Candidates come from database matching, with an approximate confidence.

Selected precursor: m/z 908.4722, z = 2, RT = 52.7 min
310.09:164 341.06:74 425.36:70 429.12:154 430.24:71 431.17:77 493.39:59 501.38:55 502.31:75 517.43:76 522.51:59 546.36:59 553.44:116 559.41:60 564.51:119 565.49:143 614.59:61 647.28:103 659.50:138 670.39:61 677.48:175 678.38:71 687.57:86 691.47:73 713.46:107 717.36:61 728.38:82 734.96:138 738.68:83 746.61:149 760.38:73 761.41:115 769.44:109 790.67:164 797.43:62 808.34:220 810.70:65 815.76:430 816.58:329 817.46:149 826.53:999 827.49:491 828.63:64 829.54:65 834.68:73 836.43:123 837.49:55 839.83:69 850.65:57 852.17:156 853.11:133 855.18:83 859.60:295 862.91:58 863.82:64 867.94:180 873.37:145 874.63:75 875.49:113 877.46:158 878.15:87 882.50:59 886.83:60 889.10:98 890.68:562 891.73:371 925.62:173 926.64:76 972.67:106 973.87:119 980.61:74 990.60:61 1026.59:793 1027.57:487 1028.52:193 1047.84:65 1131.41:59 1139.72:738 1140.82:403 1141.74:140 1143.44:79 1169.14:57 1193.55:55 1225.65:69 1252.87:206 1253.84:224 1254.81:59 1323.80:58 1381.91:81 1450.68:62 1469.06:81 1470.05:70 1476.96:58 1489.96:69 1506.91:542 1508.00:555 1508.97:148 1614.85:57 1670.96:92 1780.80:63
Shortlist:
#1 IAYSEIITVGTDKDYK, probability 99%
Elemental formula: C82H130N18O28; Theoretical neutral mass: 1814.9302 Da; Precursor mass error: -0.2 ppm; Matched intensity: 49%; Cleavages seen: 12 of 15; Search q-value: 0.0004
Annotated peaks: 826.53 = y(7), 1026.59 = y(9), 1139.72 = y(10), 1508.00 = b(14) isotope, 1506.91 = b(14), 827.49 = y(7) isotope, 1027.57 = y(9) isotope, 1140.82 = y(10) isotope, 1252.87 = y(11), 677.48 = b(6), 925.62 = y(8), 790.67 = b(7), 852.17 = y(15)++, 734.96 = y(13)++, 659.50 = b(6)-H2O, 564.51 = b(5), 553.44 = y(4), 769.44 = y(6), 972.67 = b(9)-H2O, 1469.06 = y(13), 1381.91 = y(12), 926.64 = y(8) isotope, 874.63 = b(8)-NH3, 691.47 = y(12)++, 678.38 = b(6) isotope, 1470.05 = y(13) isotope, 425.36 = y(3), 1489.96 = b(14)-NH3, 1047.84 = b(10), 990.60 = b(9), 546.36 = b(5)-H2O, 1614.85 = y(14)-NH3

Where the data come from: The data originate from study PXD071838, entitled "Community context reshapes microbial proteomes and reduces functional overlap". The proteins were cleaved with trypsin. The spectra were recorded with CID fragmentation. Fragment m/z values are accurate only to about 0.5.